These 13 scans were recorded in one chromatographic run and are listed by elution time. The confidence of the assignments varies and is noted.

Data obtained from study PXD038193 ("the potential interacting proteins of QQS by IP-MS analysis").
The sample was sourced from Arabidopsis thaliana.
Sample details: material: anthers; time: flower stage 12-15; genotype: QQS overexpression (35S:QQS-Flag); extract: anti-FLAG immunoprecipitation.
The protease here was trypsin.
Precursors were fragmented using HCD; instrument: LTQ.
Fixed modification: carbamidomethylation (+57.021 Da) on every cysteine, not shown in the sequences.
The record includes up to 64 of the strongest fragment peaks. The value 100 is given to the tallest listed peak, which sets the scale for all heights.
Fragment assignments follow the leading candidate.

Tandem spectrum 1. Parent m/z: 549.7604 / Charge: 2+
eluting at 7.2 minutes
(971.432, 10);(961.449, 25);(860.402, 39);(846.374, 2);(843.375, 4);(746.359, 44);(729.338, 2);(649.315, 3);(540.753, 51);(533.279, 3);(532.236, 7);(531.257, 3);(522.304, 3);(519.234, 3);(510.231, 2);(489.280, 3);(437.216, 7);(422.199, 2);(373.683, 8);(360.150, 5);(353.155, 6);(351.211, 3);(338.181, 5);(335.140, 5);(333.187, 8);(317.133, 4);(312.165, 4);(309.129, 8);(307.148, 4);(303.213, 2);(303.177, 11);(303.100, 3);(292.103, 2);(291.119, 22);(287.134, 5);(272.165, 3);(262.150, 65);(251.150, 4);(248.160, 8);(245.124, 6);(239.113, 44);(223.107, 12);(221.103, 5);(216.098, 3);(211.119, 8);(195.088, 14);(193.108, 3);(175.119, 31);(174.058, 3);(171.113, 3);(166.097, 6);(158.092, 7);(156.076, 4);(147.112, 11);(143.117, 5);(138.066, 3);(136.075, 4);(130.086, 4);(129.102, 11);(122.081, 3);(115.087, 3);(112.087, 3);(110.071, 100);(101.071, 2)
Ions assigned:
- 175.119: y1 +R
- 262.150: y2 +S
- 333.187: y3 +A
- 489.280: y5 +GV
- 746.359: y7 +PC
- 373.683: y7²⁺
- 860.402: y8 +N
- 961.449: y9 +T
- 239.113: b2 +HT
- 353.155: b3 +N
- 158.092: y1-NH3
- 245.124: y2-NH3
- 729.338: y7-NH3
- 843.375: y8-NH3
- 221.103: b2-H2O
- 211.119: a2
- 540.753: parent-H2O²⁺
- 143.117: VA-CO internal
- 171.113: VA internal
- 216.098: TN internal
- 110.071: immonium H
- 112.087: immonium R-NH3
Assignment: HTNPCGVASR (confident)
Modified residues: only the fixed ones | Chemical formula: C43H71N17O15S | Share of listed intensity explained: 67% | Measured neutral mass: 1097.506 Da

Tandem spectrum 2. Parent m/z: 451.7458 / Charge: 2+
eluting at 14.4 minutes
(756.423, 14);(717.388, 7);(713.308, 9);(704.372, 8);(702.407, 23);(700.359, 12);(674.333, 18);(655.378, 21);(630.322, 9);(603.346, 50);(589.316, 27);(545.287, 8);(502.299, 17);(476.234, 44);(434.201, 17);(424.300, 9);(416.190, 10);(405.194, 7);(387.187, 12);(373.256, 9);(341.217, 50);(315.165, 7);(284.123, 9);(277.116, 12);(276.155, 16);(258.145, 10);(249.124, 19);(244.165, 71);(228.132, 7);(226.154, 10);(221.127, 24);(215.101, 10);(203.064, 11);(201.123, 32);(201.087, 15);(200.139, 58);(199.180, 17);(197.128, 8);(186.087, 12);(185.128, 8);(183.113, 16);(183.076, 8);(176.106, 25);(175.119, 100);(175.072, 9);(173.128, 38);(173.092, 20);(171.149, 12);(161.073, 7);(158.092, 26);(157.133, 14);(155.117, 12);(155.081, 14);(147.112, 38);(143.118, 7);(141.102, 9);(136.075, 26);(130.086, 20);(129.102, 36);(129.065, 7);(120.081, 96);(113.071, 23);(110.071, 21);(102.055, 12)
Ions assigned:
- 147.112: y1 +K
- 276.155: y2 +E
- 405.194: y3 +E
- 476.234: y4 +A
- 589.316: y5 +L
- 702.407: y6 +L
- 201.087: b2 +EA
- 129.102: y1-H2O
- 130.086: y1-NH3
- 258.145: y2-H2O
- 387.187: y3-H2O
- 183.076: b2-H2O
- 102.055: a1
- 173.092: a2
Assignment: EALLAEEK (confident)
Modified residues: none | Chemical formula: C39H67N9O15 | Share of listed intensity explained: 22% | Measured neutral mass: 901.477 Da

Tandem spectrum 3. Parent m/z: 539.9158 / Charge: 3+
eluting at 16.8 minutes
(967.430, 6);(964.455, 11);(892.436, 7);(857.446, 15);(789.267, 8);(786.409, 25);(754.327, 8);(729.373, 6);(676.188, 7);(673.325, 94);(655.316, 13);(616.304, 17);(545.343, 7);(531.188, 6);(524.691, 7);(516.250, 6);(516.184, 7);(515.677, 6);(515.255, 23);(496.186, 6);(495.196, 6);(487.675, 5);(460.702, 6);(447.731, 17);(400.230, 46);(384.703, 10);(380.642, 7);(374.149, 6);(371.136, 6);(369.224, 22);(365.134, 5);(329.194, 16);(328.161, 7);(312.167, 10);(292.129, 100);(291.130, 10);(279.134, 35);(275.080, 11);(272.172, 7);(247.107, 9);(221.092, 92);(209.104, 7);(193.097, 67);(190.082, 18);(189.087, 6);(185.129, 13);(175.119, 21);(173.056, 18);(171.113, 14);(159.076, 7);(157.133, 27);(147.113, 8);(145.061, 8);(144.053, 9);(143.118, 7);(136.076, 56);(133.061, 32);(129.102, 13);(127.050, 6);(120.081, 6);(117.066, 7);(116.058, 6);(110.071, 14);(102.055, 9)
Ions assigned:
- 175.119: y1 +R
- 272.172: y2 +P
- 369.224: y3 +P
- 729.373: y6 +CSI
- 892.436: y7 +Y
- 515.255: y8²⁺ +H
- 145.061: b2 +GS
- 127.050: b2-H2O
- 117.066: a2
- 102.055: immonium E
- 110.071: immonium H
- 136.076: immonium Y
Assignment: GSEESVHYCSIPPR (confident)
Modified residues: only the fixed ones | Chemical formula: C68H104N20O24S | Share of listed intensity explained: 17% | Measured neutral mass: 1616.726 Da

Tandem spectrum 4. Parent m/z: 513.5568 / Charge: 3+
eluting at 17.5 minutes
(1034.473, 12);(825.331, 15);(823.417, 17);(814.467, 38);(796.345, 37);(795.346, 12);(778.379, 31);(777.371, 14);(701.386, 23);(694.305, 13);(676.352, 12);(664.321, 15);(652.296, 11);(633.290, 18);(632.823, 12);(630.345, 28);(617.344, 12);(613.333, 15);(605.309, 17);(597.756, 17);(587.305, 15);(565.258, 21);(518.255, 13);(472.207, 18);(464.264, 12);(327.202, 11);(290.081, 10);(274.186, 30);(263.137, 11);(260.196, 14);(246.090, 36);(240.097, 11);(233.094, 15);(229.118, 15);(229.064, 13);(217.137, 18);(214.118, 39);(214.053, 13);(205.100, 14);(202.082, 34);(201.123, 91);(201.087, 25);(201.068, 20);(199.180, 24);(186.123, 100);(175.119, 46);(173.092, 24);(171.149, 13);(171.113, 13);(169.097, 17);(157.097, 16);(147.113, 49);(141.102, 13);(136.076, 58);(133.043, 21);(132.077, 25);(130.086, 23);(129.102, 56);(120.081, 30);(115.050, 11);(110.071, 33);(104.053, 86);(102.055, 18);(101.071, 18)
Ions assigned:
- 147.113: y1 +K
- 260.196: y2 +L
- 617.344: y5 +GHY
- 777.371: y6 +C
- 1034.473: y8 +EQ
- 597.756: y9²⁺ +C
- 246.090: b2 +MN
- 129.102: y1-H2O
- 130.086: y1-NH3
- 229.064: b2-NH3
- 101.071: immonium Q
- 102.055: immonium E
- 104.053: immonium M
- 110.071: immonium H
- 133.043: immonium C(cam)
- 136.076: immonium Y
Assignment: MNVCEQCGHYLK (confident)
Modified residues: only the fixed ones | Chemical formula: C63H99N19O20S3 | Share of listed intensity explained: 31% | Protein match: Acetyl-coenzyme A carboxylase carboxyl transferase subunit beta, chloroplastic (accD, P56765) | Protein's organism: Arabidopsis thaliana | Measured neutral mass: 1537.649 Da

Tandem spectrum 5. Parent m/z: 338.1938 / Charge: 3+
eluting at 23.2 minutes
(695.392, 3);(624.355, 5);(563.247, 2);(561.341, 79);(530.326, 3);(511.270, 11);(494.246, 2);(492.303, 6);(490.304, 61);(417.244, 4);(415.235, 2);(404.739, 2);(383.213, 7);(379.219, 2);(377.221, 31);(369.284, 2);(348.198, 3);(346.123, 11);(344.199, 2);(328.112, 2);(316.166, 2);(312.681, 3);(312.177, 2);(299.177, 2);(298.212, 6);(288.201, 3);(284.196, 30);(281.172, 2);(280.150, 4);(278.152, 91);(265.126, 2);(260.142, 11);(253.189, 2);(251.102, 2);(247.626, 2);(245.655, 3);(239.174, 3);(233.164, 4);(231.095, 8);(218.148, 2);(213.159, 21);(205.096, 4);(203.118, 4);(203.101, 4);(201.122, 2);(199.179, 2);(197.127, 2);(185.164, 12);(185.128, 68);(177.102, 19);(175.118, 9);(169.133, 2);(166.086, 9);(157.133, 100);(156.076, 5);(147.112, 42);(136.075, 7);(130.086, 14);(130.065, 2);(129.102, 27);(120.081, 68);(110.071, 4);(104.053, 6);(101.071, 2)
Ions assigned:
- 175.118: y1 +R
- 312.177: y2 +H
- 383.213: y3 +A
- 511.270: y4 +Q
- 624.355: y5 +I
- 312.681: y5²⁺
- 695.392: y6 +A
- 348.198: y6²⁺
- 404.739: y7²⁺ +L
- 205.096: b2 +GF
- 494.246: y4-NH3
- 247.626: y4-NH3²⁺
- 177.102: a2
- 101.071: immonium Q
- 110.071: immonium H
- 120.081: immonium F
Assignment: GFLAIQAHR (confident)
Modified residues: none | Chemical formula: C46H73N15O11 | Share of listed intensity explained: 17% | Measured neutral mass: 1011.560 Da

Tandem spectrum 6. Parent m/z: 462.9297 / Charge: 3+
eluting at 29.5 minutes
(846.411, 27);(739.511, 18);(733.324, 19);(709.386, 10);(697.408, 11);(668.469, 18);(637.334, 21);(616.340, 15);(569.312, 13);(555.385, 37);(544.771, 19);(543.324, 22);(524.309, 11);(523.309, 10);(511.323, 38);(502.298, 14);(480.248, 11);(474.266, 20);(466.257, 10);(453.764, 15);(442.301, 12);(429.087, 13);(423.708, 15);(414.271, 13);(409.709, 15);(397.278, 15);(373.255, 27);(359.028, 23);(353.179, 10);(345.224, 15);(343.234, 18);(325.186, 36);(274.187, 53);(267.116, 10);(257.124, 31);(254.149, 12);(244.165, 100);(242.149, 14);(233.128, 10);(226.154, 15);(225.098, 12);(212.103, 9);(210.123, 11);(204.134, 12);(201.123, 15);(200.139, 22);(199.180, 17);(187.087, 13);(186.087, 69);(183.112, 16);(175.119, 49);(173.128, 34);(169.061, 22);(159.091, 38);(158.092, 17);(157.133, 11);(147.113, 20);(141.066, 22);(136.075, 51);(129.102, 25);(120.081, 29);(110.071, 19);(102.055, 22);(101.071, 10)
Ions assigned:
- 175.119: y1 +R
- 274.187: y2 +V
- 345.224: y3 +A
- 474.266: y4 +E
- 637.334: y5 +Y
- 158.092: y1-NH3
- 199.180: a2
- 102.055: immonium E
- 110.071: immonium H
- 136.075: immonium Y
Assignment: ILSHSVLYEAVR (probable)
Modified residues: none | Chemical formula: C63H103N17O18 | Share of listed intensity explained: 21% | Measured neutral mass: 1385.767 Da

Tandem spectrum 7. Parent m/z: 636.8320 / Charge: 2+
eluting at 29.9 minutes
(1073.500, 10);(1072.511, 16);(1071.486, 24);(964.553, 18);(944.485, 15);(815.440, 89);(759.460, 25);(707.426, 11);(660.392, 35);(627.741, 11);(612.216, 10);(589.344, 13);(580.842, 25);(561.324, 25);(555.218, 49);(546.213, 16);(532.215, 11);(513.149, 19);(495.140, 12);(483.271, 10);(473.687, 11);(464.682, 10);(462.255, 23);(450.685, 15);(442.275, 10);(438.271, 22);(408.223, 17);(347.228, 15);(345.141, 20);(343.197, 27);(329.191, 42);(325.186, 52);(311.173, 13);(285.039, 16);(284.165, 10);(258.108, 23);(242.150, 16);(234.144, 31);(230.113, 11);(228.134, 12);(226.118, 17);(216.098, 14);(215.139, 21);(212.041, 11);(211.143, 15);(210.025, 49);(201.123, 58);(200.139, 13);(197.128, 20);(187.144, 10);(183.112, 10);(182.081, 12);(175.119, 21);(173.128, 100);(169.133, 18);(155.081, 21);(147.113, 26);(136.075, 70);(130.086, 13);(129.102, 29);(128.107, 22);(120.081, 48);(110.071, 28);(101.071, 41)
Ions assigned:
- 175.119: y1 +R
- 329.191: y3 +PG
- 442.275: y4 +L
- 589.344: y5 +F
- 815.440: y7 +PE
- 408.223: y7²⁺
- 201.123: b2 +LS
- 183.112: b2-H2O
- 311.173: b3-H2O
- 173.128: a2
- 345.141: SQE internal
- 101.071: immonium Q
- 120.081: immonium F
Assignment: LSQEPEFLPGR (confident)
Modified residues: none | Chemical formula: C57H89N15O18 | Share of listed intensity explained: 32% | Measured neutral mass: 1271.649 Da

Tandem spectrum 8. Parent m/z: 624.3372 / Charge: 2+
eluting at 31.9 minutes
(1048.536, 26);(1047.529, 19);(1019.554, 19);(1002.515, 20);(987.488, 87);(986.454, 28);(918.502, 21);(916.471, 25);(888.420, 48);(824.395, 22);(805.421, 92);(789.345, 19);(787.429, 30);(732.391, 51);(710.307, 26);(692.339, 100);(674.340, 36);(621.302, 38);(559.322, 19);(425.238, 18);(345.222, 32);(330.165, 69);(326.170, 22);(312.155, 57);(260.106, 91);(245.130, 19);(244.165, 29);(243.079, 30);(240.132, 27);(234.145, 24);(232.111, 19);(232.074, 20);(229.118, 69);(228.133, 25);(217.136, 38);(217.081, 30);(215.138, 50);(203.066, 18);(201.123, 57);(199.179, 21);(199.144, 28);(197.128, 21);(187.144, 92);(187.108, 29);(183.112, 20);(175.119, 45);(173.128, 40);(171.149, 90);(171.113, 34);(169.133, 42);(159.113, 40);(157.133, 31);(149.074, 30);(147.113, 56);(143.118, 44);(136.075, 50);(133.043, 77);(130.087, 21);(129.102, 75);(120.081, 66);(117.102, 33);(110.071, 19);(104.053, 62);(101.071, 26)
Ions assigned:
- 147.113: y1 +K
- 234.145: y2 +S
- 621.302: y6
- 692.339: y7 +A
- 805.421: y8 +L
- 918.502: y9 +L
- 1019.554: y10 +T
- 229.118: b2 +ID
- 330.165: b3 +T
- 129.102: y1-H2O
- 130.087: y1-NH3
- 312.155: b3-H2O
- 425.238: b4-H2O
- 201.123: a2
- 228.133: GGL internal
- 133.043: immonium C(cam)
Assignment: IDTLLACGGLSK (confident)
Modified residues: only the fixed ones | Chemical formula: C53H94N14O18S | Share of listed intensity explained: 32% | Measured neutral mass: 1246.660 Da

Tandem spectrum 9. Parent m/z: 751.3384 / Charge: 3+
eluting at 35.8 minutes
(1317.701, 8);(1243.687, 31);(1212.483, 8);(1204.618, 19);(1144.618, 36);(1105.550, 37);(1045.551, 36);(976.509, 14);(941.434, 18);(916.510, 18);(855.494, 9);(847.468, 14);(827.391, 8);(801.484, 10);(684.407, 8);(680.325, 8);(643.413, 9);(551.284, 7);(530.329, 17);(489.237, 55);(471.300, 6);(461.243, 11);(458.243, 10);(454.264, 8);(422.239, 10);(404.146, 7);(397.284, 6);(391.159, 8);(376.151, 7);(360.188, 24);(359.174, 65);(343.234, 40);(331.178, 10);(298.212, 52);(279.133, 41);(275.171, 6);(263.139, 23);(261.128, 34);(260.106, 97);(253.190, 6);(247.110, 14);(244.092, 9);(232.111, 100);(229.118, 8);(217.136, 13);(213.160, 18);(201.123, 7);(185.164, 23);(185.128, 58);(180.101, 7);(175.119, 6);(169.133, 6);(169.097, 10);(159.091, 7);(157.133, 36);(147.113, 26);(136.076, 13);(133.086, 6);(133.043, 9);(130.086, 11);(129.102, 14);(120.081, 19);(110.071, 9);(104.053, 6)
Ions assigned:
- 147.113: y1 +K
- 275.171: y2 +Q
- 422.239: y3 +F
- 551.284: y4 +E
- 680.325: y5 +E
- 827.391: y6 +F
- 941.434: y7 +N
- 1212.483: b12
- 129.102: y1-H2O
- 130.086: y1-NH3
- 217.136: a2
- 104.053: immonium M
- 110.071: immonium H
- 120.081: immonium F
Assignment: MIGHVDTDGDGNVNFEEFQK (probable)
Modified residues: none | Chemical formula: C96H142N26O35S | Share of listed intensity explained: 13% | Measured neutral mass: 2250.993 Da
Looks chimeric with: AILVEEYNVQPVK (2+), giving b2 185.128, b3 298.212, y3 343.234, b4 397.284, y6 684.407, y7 847.468, y8 976.509, y9 1105.550, y10 1204.618, y11 1317.701

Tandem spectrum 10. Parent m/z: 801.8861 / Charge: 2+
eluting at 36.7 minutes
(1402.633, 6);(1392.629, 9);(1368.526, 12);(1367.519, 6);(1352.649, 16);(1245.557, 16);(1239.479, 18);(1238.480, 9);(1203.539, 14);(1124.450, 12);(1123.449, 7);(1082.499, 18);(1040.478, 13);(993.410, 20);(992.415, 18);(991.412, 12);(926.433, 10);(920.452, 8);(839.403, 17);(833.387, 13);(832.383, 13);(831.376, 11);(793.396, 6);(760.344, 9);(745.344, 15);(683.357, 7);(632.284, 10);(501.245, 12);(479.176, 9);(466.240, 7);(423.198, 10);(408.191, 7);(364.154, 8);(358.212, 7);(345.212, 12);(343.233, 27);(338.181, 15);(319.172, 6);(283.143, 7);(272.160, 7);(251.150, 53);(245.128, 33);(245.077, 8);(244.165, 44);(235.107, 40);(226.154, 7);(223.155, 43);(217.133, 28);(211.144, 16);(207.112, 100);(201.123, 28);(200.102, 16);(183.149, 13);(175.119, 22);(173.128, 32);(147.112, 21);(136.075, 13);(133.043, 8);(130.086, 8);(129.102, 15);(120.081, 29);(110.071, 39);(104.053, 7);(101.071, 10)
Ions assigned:
- 147.112: y1 +K
- 343.233: y3 +PV
- 1082.499: y10
- 1245.557: y11 +Y
- 1392.629: y12 +F
- 745.344: y13²⁺ +P
- 211.144: b2 +IP
- 358.212: b3 +F
- 129.102: y1-H2O
- 130.086: y1-NH3
- 1040.478: b9-H2O
- 183.149: a2
- 120.081: immonium F
- 136.075: immonium Y
Assignment: IPFYGSYTESDPVK (likely); IPFYGSYTESDVPK (unlikely)
Two adjacent residues could be the other way round.
Measured neutral mass: 1601.758 Da
Looks chimeric with: SFEDMCAQMYYR (2+), giving y1 175.119, b2 235.107, y2 338.181, b4 479.176, y3 501.245, y4 632.284, y5 760.344, y6 831.376, y7 991.412

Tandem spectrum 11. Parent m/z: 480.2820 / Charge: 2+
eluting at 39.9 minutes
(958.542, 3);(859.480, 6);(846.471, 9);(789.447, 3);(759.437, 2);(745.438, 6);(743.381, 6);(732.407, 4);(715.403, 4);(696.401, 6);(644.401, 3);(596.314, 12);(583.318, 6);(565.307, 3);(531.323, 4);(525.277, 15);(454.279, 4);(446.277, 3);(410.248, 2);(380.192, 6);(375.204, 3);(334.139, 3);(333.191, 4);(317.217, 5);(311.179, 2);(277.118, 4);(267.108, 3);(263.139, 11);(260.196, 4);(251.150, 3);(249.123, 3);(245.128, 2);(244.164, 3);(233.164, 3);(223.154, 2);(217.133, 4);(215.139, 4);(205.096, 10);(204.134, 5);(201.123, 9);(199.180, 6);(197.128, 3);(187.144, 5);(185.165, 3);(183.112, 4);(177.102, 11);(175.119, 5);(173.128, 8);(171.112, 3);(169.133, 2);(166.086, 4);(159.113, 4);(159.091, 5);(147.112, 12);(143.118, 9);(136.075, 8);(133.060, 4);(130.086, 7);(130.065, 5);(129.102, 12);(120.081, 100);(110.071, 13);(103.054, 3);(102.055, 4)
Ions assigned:
- 147.112: y1 +K
- 260.196: y2 +I
- 446.277: y3 +W
- 759.437: y6 +ELA
- 846.471: y7 +S
- 201.123: b2 +IS
- 129.102: y1-H2O
- 130.086: y1-NH3
- 183.112: b2-H2O
- 173.128: a2
- 102.055: immonium E
- 159.091: immonium W
Assignment: ISELAWIK (probable)
Modified residues: none | Chemical formula: C46H74N10O12 | Share of listed intensity explained: 18% | Measured neutral mass: 958.549 Da
Looks chimeric with: FGFEVNTLRPMK (3+), giving b2 205.096, y3 375.204, y6 745.438, y7 859.480, y8 958.542

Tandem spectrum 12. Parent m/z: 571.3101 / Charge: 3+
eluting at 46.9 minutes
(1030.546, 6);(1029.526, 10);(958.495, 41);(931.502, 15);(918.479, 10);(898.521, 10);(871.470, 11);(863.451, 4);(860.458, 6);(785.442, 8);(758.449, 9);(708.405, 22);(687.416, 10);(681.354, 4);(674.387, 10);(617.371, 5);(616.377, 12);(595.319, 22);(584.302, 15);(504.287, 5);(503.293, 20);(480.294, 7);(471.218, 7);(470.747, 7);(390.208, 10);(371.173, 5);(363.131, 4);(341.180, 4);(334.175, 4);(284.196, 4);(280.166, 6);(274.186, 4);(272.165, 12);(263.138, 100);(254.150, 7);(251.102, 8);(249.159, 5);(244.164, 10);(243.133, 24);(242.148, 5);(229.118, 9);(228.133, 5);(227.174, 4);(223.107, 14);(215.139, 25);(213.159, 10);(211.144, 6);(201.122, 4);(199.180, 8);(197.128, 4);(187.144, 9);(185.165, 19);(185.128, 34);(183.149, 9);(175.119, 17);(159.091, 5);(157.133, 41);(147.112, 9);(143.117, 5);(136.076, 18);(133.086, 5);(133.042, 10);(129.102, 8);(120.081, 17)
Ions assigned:
- 175.119: y1 +R
- 390.208: y3 +SQ
- 503.293: y4 +I
- 616.377: y5 +I
- 687.416: y6 +A
- 758.449: y7 +A
- 918.479: y8 +C
- 242.148: b2 +IQ
- 471.218: b4 +DN
- 584.302: b5 +I
- 681.354: b6 +P
- 133.042: immonium C(cam)
Assignment: IQDNIPICAAIISQR (confident)
Modified residues: only the fixed ones | Chemical formula: C73H126N22O23S | Share of listed intensity explained: 16% | Measured neutral mass: 1710.908 Da

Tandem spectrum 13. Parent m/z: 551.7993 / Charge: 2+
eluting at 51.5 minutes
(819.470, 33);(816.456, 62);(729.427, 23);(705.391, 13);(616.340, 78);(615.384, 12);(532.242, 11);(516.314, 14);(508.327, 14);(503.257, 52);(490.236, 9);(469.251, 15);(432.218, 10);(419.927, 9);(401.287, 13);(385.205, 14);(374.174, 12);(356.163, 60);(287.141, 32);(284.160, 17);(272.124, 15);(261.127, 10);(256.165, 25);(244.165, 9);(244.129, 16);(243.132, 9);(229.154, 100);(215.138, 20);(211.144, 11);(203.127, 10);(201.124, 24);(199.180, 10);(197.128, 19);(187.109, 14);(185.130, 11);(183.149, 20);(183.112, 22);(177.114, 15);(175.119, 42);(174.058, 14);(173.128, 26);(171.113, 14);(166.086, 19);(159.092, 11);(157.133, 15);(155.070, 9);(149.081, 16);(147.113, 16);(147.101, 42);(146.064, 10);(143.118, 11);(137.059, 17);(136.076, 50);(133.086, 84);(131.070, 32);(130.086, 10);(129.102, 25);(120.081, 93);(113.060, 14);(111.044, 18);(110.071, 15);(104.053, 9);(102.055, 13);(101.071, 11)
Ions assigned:
- 175.119: y1 +R
- 432.218: y3 +QE
- 503.257: y4 +A
- 616.340: y5 +L
- 729.427: y6 +I
- 816.456: y7 +S
- 174.058: b1 +(ac)-M
- 287.141: b2 +I
- 374.174: b3 +S
- 356.163: b3-H2O
- 469.251: b4-H2O
- 146.064: a1
- 101.071: immonium Q
- 102.055: immonium E
- 104.053: immonium M
Assignment: (ac)-MISILAQER (confident)
Modified residues: acetylation on the N-terminus | Chemical formula: C47H83N13O15S | Share of listed intensity explained: 30% | Measured neutral mass: 1101.584 Da